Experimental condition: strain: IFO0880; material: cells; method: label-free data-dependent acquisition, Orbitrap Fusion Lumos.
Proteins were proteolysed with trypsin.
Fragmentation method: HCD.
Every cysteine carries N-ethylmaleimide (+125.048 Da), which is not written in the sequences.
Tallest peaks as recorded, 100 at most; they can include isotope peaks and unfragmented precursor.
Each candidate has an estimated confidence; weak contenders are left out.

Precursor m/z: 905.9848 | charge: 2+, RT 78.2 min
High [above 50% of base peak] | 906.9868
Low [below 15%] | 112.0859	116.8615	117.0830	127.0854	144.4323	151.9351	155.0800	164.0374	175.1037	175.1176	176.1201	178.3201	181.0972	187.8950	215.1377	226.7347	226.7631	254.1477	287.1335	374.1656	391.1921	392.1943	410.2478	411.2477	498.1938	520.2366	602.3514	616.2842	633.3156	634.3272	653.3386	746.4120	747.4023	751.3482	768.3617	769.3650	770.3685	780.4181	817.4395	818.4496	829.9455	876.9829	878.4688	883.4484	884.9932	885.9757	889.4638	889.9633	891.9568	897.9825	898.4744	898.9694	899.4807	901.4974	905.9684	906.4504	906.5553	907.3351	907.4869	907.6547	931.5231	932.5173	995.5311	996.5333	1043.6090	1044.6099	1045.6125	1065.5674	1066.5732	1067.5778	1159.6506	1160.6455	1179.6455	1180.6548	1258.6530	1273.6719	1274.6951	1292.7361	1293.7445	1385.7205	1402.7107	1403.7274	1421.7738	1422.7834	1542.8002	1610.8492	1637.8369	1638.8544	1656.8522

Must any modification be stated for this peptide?
No, there is none to report.

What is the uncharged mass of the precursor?
1809.955 Da = 2 × (m/z − 1.00728).

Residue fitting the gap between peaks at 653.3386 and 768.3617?
Gap 115.0231: aspartate (D), residue mass 115.0269.

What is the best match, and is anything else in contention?
GPVRENDILALLESER
Reliability: confident, 99%

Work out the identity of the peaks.
175.1176 y1; 391.1921 y3; 520.2366 y4; 633.3156 y5; 746.4120 y6; 817.4395 y7; 1043.6090 y9; 155.0800 b2; 254.1477 b3; 410.2478 b4; 653.3386 b6; 768.3617 b7; 1065.5674 b10; 287.1335 y2-NH3; 374.1656 y3-NH3; 616.2842 y5-NH3; 1638.8544 y14-H2O; 751.3482 b7-NH3; 1160.6455 b11-H2O; 1274.6951 b12-NH3; 1403.7274 b13-NH3; 127.0854 a2; 112.0859 immonium R-NH3; 176.1201 y1 M+1; 392.1943 y3 M+1; 411.2477 b4 M+1

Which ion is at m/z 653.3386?
mz=653.3386; ion=b6; description=the first 6 residues (GPVREN), charge 1+

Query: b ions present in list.
b2, b3, b4, b6, b7 and b10.